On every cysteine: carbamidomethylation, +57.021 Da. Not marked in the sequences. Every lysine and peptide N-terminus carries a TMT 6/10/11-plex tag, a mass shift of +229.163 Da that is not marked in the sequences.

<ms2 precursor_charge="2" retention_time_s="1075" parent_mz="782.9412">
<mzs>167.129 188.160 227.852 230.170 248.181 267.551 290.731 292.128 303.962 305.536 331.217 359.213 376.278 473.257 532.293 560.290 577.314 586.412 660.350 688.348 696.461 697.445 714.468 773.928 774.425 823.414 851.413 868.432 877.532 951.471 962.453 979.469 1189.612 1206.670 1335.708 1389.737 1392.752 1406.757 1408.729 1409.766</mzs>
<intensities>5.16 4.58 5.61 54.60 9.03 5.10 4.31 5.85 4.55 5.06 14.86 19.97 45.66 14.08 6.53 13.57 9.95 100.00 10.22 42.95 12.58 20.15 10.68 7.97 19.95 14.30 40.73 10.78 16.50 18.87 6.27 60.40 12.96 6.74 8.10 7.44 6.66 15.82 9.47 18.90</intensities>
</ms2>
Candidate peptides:
1. ENSQYQPIK (prob. 0.99)
Monoisotopic mass: 1563.8663 Da; Mass error: +1.0 ppm; Backbone bonds with an ion: 7 of 8; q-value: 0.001; Protein: Complement C5 (C5, P01031); Position in protein: 1120-1128; Neutral mass: 1563.868 Da; Order taken from the database: P7-I8
Fragment assignments: 230.170 [tag ion], 292.128 [int(QY)], 331.217 [a1], 359.213 [b1], 376.278 [y1], 473.257 [b2], 532.293 [a3], 560.290 [b3], 586.412 [y3], 660.350 [a4], 688.348 [b4], 696.461 [y4-18], 697.445 [y4-17], 714.468 [y4], 773.928 [p-18^2], 774.425 [p-17^2], 823.414 [a5], 851.413 [b5], 877.532 [y5], 951.471 [a6], 962.453 [b6-17], 979.469 [b6], 1189.612 [b8], 1206.670 [y8]

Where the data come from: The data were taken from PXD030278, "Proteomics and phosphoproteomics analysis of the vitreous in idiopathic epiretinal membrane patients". Species sampled: Homo sapiens. Sample conditions: material: vitreous humor. Proteolytic enzyme: trypsin. MS instrument: Orbitrap Exploris 480 | fragmentation: HCD.